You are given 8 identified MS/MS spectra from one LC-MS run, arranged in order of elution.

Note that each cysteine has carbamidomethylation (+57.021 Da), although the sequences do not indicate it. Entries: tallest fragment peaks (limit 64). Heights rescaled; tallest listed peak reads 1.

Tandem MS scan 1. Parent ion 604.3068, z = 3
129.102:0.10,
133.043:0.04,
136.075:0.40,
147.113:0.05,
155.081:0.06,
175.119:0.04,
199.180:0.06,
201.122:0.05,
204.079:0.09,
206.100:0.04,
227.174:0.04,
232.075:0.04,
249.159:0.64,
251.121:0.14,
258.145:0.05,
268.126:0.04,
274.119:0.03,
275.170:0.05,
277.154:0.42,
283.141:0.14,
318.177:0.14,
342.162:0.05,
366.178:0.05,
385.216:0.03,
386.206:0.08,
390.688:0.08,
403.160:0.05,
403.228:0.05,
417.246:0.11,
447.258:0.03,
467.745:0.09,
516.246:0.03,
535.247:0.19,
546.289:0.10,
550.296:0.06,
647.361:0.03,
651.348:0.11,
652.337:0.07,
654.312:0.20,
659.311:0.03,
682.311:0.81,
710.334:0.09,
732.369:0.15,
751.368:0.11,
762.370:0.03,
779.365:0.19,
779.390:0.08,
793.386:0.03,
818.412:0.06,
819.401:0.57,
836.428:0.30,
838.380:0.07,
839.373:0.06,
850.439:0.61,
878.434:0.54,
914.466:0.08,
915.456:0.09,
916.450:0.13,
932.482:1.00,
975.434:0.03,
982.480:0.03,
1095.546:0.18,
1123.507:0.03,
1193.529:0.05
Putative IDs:
1. CAFRFPVPGQTFQQK [0.99]
Matched peaks:
129.102:0.10 [y1-H2O],
133.043:0.04 [a1],
136.075:0.40 [unknown],
147.113:0.05 [y1],
155.081:0.06 [unknown],
175.119:0.04 [unknown],
199.180:0.06 [unknown],
201.122:0.05 [unknown],
204.079:0.09 [a2],
206.100:0.04 [unknown],
227.174:0.04 [unknown],
232.075:0.04 [b2],
249.159:0.64 [unknown],
251.121:0.14 [unknown],
258.145:0.05 [y2-NH3],
268.126:0.04 [b4++],
274.119:0.03 [unknown],
275.170:0.05 [y2],
277.154:0.42 [unknown],
283.141:0.14 [int. PGQ],
318.177:0.14 [unknown],
342.162:0.05 [unknown],
366.178:0.05 [unknown],
385.216:0.03 [y3-H2O],
386.206:0.08 [y3-NH3],
390.688:0.08 [unknown],
403.160:0.05 [unknown],
403.228:0.05 [y3],
417.246:0.11 [unknown],
447.258:0.03 [unknown],
467.745:0.09 [unknown],
516.246:0.03 [unknown],
535.247:0.19 [b4],
546.289:0.10 [unknown],
550.296:0.06 [y4],
647.361:0.03 [unknown],
651.348:0.11 [y5],
652.337:0.07 [unknown],
654.312:0.20 [unknown],
659.311:0.03 [int. PGQTFQ],
682.311:0.81 [b5],
710.334:0.09 [unknown],
732.369:0.15 [unknown],
751.368:0.11 [a6],
762.370:0.03 [y6-NH3],
779.365:0.19 [b6],
779.390:0.08 [y6],
793.386:0.03 [unknown],
818.412:0.06 [y7-H2O],
819.401:0.57 [y7-NH3],
836.428:0.30 [y7],
838.380:0.07 [unknown],
839.373:0.06 [unknown],
850.439:0.61 [a7],
878.434:0.54 [b7],
914.466:0.08 [unknown],
915.456:0.09 [y8-H2O],
916.450:0.13 [y8-NH3],
932.482:1.00 [unknown],
975.434:0.03 [unknown],
982.480:0.03 [unknown],
1095.546:0.18 [unknown],
1123.507:0.03 [unknown],
1193.529:0.05 [unknown]
Likely interfering peptide: IYLSWEVNGK, 2+, precursor 604.82. Ions: 277.154 b2 | 318.177 y3 | 417.246 y4 | 546.289 y5 | 732.369 y6 | 932.482 y8 | 1095.546 y9

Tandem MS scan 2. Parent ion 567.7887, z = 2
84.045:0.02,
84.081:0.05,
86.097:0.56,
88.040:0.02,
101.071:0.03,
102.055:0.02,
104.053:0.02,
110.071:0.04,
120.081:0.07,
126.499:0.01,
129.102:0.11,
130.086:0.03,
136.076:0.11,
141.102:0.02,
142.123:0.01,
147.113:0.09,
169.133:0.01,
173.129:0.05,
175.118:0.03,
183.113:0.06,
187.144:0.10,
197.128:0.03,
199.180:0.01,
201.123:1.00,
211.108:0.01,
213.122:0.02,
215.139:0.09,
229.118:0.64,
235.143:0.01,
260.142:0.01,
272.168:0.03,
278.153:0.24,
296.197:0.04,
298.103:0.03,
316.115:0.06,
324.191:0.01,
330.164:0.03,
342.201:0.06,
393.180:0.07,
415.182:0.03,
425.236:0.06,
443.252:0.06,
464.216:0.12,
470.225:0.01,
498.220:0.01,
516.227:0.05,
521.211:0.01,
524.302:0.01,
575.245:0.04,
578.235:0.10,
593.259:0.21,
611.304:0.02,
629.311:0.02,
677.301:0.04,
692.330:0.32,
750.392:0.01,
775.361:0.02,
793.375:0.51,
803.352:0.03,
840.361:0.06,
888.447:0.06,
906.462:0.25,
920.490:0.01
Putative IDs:
1. DLLTVEADMK [0.99]
Matched peaks:
84.045:0.02 [E-H2O immonium],
84.081:0.05 [K-NH3 immonium],
86.097:0.56 [L/I immonium],
88.040:0.02 [a1],
101.071:0.03 [unknown],
102.055:0.02 [E immonium],
104.053:0.02 [M immonium],
110.071:0.04 [unknown],
120.081:0.07 [unknown],
126.499:0.01 [unknown],
129.102:0.11 [y1-H2O],
130.086:0.03 [y1-NH3],
136.076:0.11 [unknown],
141.102:0.02 [unknown],
142.123:0.01 [unknown],
147.113:0.09 [y1],
169.133:0.01 [unknown],
173.129:0.05 [unknown],
175.118:0.03 [unknown],
183.113:0.06 [unknown],
187.144:0.10 [int. LT-CO],
197.128:0.03 [int. LT-H2O],
199.180:0.01 [unknown],
201.123:1.00 [a2],
211.108:0.01 [b2-H2O],
213.122:0.02 [unknown],
215.139:0.09 [int. LT],
229.118:0.64 [b2],
235.143:0.01 [unknown],
260.142:0.01 [y2-H2O],
272.168:0.03 [unknown],
278.153:0.24 [y2],
296.197:0.04 [unknown],
298.103:0.03 [int. EAD-H2O],
316.115:0.06 [int. EAD],
324.191:0.01 [b3-H2O],
330.164:0.03 [int. TVE],
342.201:0.06 [b3],
393.180:0.07 [y3],
415.182:0.03 [int. VEAD],
425.236:0.06 [b4-H2O],
443.252:0.06 [b4],
464.216:0.12 [y4],
470.225:0.01 [unknown],
498.220:0.01 [unknown],
516.227:0.05 [unknown],
521.211:0.01 [unknown],
524.302:0.01 [b5-H2O],
575.245:0.04 [y5-H2O],
578.235:0.10 [unknown],
593.259:0.21 [y5],
611.304:0.02 [unknown],
629.311:0.02 [unknown],
677.301:0.04 [unknown],
692.330:0.32 [y6],
750.392:0.01 [unknown],
775.361:0.02 [y7-H2O],
793.375:0.51 [y7],
803.352:0.03 [unknown],
840.361:0.06 [unknown],
888.447:0.06 [y8-H2O],
906.462:0.25 [y8],
920.490:0.01 [unknown]
Likely interfering peptide: FSNSDVIVYVGCGER, 3+, precursor 567.94. Ions: 175.118 y1 | 521.211 y4 | 578.235 y5 | 677.301 y6 | 840.361 y7

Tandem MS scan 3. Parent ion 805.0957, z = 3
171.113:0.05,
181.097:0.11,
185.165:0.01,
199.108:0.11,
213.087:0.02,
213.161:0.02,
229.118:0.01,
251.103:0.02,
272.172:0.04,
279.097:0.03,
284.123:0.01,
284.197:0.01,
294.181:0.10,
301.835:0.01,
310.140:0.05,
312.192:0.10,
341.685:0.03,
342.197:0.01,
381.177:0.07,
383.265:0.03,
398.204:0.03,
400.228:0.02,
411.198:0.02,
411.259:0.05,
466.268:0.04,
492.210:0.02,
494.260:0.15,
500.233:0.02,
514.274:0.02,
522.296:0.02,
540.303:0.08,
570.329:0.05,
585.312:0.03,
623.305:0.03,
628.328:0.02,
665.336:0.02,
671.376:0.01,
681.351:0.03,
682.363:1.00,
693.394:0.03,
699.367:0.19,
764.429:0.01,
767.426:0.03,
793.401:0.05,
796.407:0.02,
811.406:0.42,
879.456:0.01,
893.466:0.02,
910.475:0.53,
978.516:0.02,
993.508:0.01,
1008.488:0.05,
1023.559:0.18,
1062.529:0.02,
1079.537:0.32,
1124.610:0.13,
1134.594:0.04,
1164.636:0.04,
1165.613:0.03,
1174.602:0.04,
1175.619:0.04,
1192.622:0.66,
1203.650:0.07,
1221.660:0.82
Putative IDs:
1. AKAEGLEPPDAIPTIVEPANQPR [0.99]
Matched peaks:
171.113:0.05 [int. GL],
181.097:0.11 [int. PT-H2O],
185.165:0.01 [int. IV-CO],
199.108:0.11 [int. PT],
213.087:0.02 [int. PD],
213.161:0.02 [int. IV],
229.118:0.01 [int. VE],
251.103:0.02 [unknown],
272.172:0.04 [y2],
279.097:0.03 [unknown],
284.123:0.01 [int. PDA],
284.197:0.01 [unknown],
294.181:0.10 [int. IPT-H2O],
301.835:0.01 [unknown],
310.140:0.05 [int. PPD],
312.192:0.10 [int. IPT],
341.685:0.03 [y6++],
342.197:0.01 [unknown],
381.177:0.07 [int. PPDA],
383.265:0.03 [unknown],
398.204:0.03 [unknown],
400.228:0.02 [y3],
411.198:0.02 [int. PANQ],
411.259:0.05 [int. PTIV],
466.268:0.04 [unknown],
492.210:0.02 [unknown],
494.260:0.15 [int. PPDAI],
500.233:0.02 [unknown],
514.274:0.02 [y4],
522.296:0.02 [unknown],
540.303:0.08 [int. PTIVE],
570.329:0.05 [b6],
585.312:0.03 [y5],
623.305:0.03 [unknown],
628.328:0.02 [unknown],
665.336:0.02 [y6-NH3],
671.376:0.01 [a7],
681.351:0.03 [b7-H2O],
682.363:1.00 [y6],
693.394:0.03 [unknown],
699.367:0.19 [b7],
764.429:0.01 [unknown],
767.426:0.03 [unknown],
793.401:0.05 [y7-H2O],
796.407:0.02 [unknown],
811.406:0.42 [y7],
879.456:0.01 [unknown],
893.466:0.02 [b9],
910.475:0.53 [y8],
978.516:0.02 [unknown],
993.508:0.01 [unknown],
1008.488:0.05 [unknown],
1023.559:0.18 [y9],
1062.529:0.02 [unknown],
1079.537:0.32 [b11],
1124.610:0.13 [y10],
1134.594:0.04 [unknown],
1164.636:0.04 [unknown],
1165.613:0.03 [unknown],
1174.602:0.04 [b12-H2O],
1175.619:0.04 [unknown],
1192.622:0.66 [b12],
1203.650:0.07 [y11-H2O],
1221.660:0.82 [y11]

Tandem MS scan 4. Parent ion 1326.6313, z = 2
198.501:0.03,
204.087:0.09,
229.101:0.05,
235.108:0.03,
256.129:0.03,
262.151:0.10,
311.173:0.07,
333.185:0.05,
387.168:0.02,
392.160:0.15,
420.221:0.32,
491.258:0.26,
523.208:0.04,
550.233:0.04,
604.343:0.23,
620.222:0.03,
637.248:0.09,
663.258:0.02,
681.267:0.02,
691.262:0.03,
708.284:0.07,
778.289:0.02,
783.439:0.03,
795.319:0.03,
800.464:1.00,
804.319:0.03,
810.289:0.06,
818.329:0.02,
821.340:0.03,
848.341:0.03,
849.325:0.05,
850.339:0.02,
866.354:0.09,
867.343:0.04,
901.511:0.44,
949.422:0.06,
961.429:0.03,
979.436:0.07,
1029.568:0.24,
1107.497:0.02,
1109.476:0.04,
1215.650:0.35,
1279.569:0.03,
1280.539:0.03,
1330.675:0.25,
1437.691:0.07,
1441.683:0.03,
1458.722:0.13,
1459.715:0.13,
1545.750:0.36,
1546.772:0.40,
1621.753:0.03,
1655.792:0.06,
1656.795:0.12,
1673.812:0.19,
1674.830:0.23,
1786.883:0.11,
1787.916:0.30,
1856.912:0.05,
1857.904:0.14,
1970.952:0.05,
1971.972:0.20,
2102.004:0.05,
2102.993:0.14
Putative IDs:
1. ASPMYMNALQSQDWQTPVLASASR [0.99]
Matched peaks:
198.501:0.03 [unknown],
204.087:0.09 [unknown],
229.101:0.05 [int. PM],
235.108:0.03 [unknown],
256.129:0.03 [b3],
262.151:0.10 [y2],
311.173:0.07 [unknown],
333.185:0.05 [y3],
387.168:0.02 [b4],
392.160:0.15 [unknown],
420.221:0.32 [y4],
491.258:0.26 [y5],
523.208:0.04 [unknown],
550.233:0.04 [b5],
604.343:0.23 [y6],
620.222:0.03 [unknown],
637.248:0.09 [int. PMYMN],
663.258:0.02 [b6-H2O],
681.267:0.02 [b6],
691.262:0.03 [unknown],
708.284:0.07 [int. PMYMNA],
778.289:0.02 [b7-NH3],
783.439:0.03 [y8-NH3],
795.319:0.03 [b7],
800.464:1.00 [y8],
804.319:0.03 [unknown],
810.289:0.06 [unknown],
818.329:0.02 [unknown],
821.340:0.03 [unknown],
848.341:0.03 [b8-H2O],
849.325:0.05 [b8-NH3],
850.339:0.02 [unknown],
866.354:0.09 [b8],
867.343:0.04 [unknown],
901.511:0.44 [y9],
949.422:0.06 [unknown],
961.429:0.03 [b9-H2O],
979.436:0.07 [b9],
1029.568:0.24 [y10],
1107.497:0.02 [b10],
1109.476:0.04 [unknown],
1215.650:0.35 [y11],
1279.569:0.03 [unknown],
1280.539:0.03 [unknown],
1330.675:0.25 [y12],
1437.691:0.07 [unknown],
1441.683:0.03 [unknown],
1458.722:0.13 [y13],
1459.715:0.13 [y13 M+1],
1545.750:0.36 [y14],
1546.772:0.40 [unknown],
1621.753:0.03 [unknown],
1655.792:0.06 [y15-H2O],
1656.795:0.12 [y15-NH3],
1673.812:0.19 [y15],
1674.830:0.23 [unknown],
1786.883:0.11 [unknown],
1787.916:0.30 [unknown],
1856.912:0.05 [unknown],
1857.904:0.14 [unknown],
1970.952:0.05 [unknown],
1971.972:0.20 [y18],
2102.004:0.05 [unknown],
2102.993:0.14 [unknown]

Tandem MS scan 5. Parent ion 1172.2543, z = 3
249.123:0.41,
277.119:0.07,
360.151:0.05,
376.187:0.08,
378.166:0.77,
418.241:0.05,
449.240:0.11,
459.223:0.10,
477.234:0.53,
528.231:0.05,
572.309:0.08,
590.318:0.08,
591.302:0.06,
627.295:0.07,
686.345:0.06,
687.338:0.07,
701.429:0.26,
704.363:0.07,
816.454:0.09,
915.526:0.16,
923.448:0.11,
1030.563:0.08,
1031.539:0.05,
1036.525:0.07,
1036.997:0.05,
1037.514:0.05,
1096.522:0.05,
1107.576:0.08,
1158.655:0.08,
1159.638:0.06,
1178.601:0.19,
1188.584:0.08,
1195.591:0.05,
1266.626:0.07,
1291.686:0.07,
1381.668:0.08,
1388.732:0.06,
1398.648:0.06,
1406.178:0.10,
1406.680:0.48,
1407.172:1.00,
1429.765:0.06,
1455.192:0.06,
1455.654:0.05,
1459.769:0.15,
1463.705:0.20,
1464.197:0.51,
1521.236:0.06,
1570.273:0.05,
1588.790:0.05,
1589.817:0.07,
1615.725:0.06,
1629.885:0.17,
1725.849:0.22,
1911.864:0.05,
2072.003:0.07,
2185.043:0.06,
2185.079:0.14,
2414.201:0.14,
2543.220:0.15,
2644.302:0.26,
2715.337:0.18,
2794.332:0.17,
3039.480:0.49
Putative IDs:
1. TFEVINPATEEVICSVHEATEKDVDLAVTAAR [0.99]
Matched peaks:
249.123:0.41 [b2],
277.119:0.07 [int. FE],
360.151:0.05 [b3-H2O],
376.187:0.08 [int. FEV],
378.166:0.77 [b3],
418.241:0.05 [y4],
449.240:0.11 [a4],
459.223:0.10 [b4-H2O],
477.234:0.53 [b4],
528.231:0.05 [int. PATEE],
572.309:0.08 [b5-H2O],
590.318:0.08 [b5],
591.302:0.06 [unknown],
627.295:0.07 [int. PATEEV],
686.345:0.06 [b6-H2O],
687.338:0.07 [b6-NH3],
701.429:0.26 [y7],
704.363:0.07 [b6],
816.454:0.09 [y8],
915.526:0.16 [y9],
923.448:0.11 [unknown],
1030.563:0.08 [y10],
1031.539:0.05 [unknown],
1036.525:0.07 [unknown],
1036.997:0.05 [unknown],
1037.514:0.05 [unknown],
1096.522:0.05 [unknown],
1107.576:0.08 [unknown],
1158.655:0.08 [y11],
1159.638:0.06 [unknown],
1178.601:0.19 [unknown],
1188.584:0.08 [unknown],
1195.591:0.05 [unknown],
1266.626:0.07 [unknown],
1291.686:0.07 [unknown],
1381.668:0.08 [unknown],
1388.732:0.06 [y13],
1398.648:0.06 [b25-H2O++],
1406.178:0.10 [y26++],
1406.680:0.48 [unknown],
1407.172:1.00 [unknown],
1429.765:0.06 [unknown],
1455.192:0.06 [b26-H2O++],
1455.654:0.05 [unknown],
1459.769:0.15 [y14],
1463.705:0.20 [unknown],
1464.197:0.51 [b26++],
1521.236:0.06 [unknown],
1570.273:0.05 [unknown],
1588.790:0.05 [y15],
1589.817:0.07 [unknown],
1615.725:0.06 [unknown],
1629.885:0.17 [unknown],
1725.849:0.22 [y16],
1911.864:0.05 [unknown],
2072.003:0.07 [y19],
2185.043:0.06 [unknown],
2185.079:0.14 [y20],
2414.201:0.14 [unknown],
2543.220:0.15 [unknown],
2644.302:0.26 [unknown],
2715.337:0.18 [unknown],
2794.332:0.17 [y26-NH3],
3039.480:0.49 [unknown]

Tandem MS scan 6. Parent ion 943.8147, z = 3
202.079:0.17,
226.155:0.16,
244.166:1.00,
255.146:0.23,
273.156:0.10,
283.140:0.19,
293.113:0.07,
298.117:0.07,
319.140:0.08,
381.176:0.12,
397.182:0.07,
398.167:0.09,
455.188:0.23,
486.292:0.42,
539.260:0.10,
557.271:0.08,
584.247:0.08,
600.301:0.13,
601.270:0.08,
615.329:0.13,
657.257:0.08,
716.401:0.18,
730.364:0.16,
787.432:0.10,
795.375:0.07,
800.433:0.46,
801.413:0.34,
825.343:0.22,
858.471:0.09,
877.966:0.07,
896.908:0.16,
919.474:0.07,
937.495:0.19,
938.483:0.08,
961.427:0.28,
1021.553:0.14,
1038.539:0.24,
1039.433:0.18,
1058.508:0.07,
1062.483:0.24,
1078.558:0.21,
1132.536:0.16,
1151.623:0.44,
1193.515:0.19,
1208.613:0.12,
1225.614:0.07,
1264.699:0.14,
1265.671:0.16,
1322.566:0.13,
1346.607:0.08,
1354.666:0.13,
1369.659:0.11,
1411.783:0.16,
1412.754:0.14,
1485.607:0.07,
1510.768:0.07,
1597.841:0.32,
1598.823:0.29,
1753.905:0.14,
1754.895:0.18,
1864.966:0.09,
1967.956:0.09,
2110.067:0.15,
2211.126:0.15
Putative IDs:
1. GGSVNGFTLDQGVGEFILTHPNMTIPK [0.90]
Matched peaks:
202.079:0.17 [b3],
226.155:0.16 [y2-H2O],
244.166:1.00 [y2],
255.146:0.23 [unknown],
273.156:0.10 [unknown],
283.140:0.19 [b4-H2O],
293.113:0.07 [unknown],
298.117:0.07 [unknown],
319.140:0.08 [int. NGF],
381.176:0.12 [unknown],
397.182:0.07 [b5-H2O],
398.167:0.09 [b5-NH3],
455.188:0.23 [b6-NH3],
486.292:0.42 [unknown],
539.260:0.10 [unknown],
557.271:0.08 [int. PNMTI],
584.247:0.08 [unknown],
600.301:0.13 [unknown],
601.270:0.08 [b7-H2O],
615.329:0.13 [unknown],
657.257:0.08 [unknown],
716.401:0.18 [unknown],
730.364:0.16 [unknown],
787.432:0.10 [unknown],
795.375:0.07 [unknown],
800.433:0.46 [y7],
801.413:0.34 [unknown],
825.343:0.22 [unknown],
858.471:0.09 [unknown],
877.966:0.07 [unknown],
896.908:0.16 [unknown],
919.474:0.07 [y8-H2O],
937.495:0.19 [y8],
938.483:0.08 [unknown],
961.427:0.28 [unknown],
1021.553:0.14 [unknown],
1038.539:0.24 [y9],
1039.433:0.18 [unknown],
1058.508:0.07 [b11-H2O],
1062.483:0.24 [unknown],
1078.558:0.21 [unknown],
1132.536:0.16 [unknown],
1151.623:0.44 [y10],
1193.515:0.19 [unknown],
1208.613:0.12 [unknown],
1225.614:0.07 [unknown],
1264.699:0.14 [y11],
1265.671:0.16 [unknown],
1322.566:0.13 [unknown],
1346.607:0.08 [unknown],
1354.666:0.13 [unknown],
1369.659:0.11 [unknown],
1411.783:0.16 [y12],
1412.754:0.14 [unknown],
1485.607:0.07 [unknown],
1510.768:0.07 [unknown],
1597.841:0.32 [y14],
1598.823:0.29 [unknown],
1753.905:0.14 [y16],
1754.895:0.18 [y16 M+1],
1864.966:0.09 [y17-NH3],
1967.956:0.09 [unknown],
2110.067:0.15 [y19],
2211.126:0.15 [y20]
Likely interfering peptide: MLDNKDEVLTTMAGSFGYAAPEVMLK, 3+, precursor 944.46. Ions: 716.401 y6 | 787.432 y7 | 858.471 y8 | 1078.558 y10

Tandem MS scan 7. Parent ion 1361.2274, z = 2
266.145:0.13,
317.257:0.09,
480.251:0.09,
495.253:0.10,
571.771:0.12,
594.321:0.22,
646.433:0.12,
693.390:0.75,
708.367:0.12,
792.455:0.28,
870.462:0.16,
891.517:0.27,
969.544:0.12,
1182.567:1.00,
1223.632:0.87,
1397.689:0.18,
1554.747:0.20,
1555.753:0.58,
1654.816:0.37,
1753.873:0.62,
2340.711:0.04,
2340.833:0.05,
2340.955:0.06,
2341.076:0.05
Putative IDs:
1. YLPPATQVVVVSATLPYDVLDMTTK [0.90]
Matched peaks:
266.145:0.13 [unknown],
317.257:0.09 [unknown],
480.251:0.09 [y4],
495.253:0.10 [int. PPATQ],
571.771:0.12 [unknown],
594.321:0.22 [int. PPATQV],
646.433:0.12 [unknown],
693.390:0.75 [unknown],
708.367:0.12 [y6],
792.455:0.28 [unknown],
870.462:0.16 [b8],
891.517:0.27 [unknown],
969.544:0.12 [b9],
1182.567:1.00 [y10],
1223.632:0.87 [unknown],
1397.689:0.18 [unknown],
1554.747:0.20 [y14],
1555.753:0.58 [unknown],
1654.816:0.37 [unknown],
1753.873:0.62 [unknown],
2340.711:0.04 [unknown],
2340.833:0.05 [unknown],
2340.955:0.06 [unknown],
2341.076:0.05 [unknown]

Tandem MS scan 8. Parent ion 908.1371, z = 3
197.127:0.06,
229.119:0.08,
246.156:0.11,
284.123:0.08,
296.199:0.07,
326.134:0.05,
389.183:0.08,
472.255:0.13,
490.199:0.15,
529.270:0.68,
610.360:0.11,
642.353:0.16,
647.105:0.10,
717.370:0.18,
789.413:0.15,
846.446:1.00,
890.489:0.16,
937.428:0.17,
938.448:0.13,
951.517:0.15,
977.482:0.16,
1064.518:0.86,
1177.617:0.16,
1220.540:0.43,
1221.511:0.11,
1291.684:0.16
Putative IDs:
1. IEGSQQFFPADLVLLSMGFLGPEAR [0.90]
Matched peaks:
197.127:0.06 [unknown],
229.119:0.08 [int. DL],
246.156:0.11 [y2],
284.123:0.08 [int. PAD],
296.199:0.07 [unknown],
326.134:0.05 [unknown],
389.183:0.08 [int. LSMG],
472.255:0.13 [y4],
490.199:0.15 [unknown],
529.270:0.68 [y5],
610.360:0.11 [unknown],
642.353:0.16 [y6],
647.105:0.10 [unknown],
717.370:0.18 [unknown],
789.413:0.15 [y7],
846.446:1.00 [y8],
890.489:0.16 [unknown],
937.428:0.17 [b8],
938.448:0.13 [unknown],
951.517:0.15 [unknown],
977.482:0.16 [y9],
1064.518:0.86 [y10],
1177.617:0.16 [y11],
1220.540:0.43 [b11],
1221.511:0.11 [unknown],
1291.684:0.16 [unknown]

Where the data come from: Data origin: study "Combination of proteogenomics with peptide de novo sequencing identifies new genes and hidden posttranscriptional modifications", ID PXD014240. The sample was taken from Sordaria macrospora. Digestion was done with trypsin.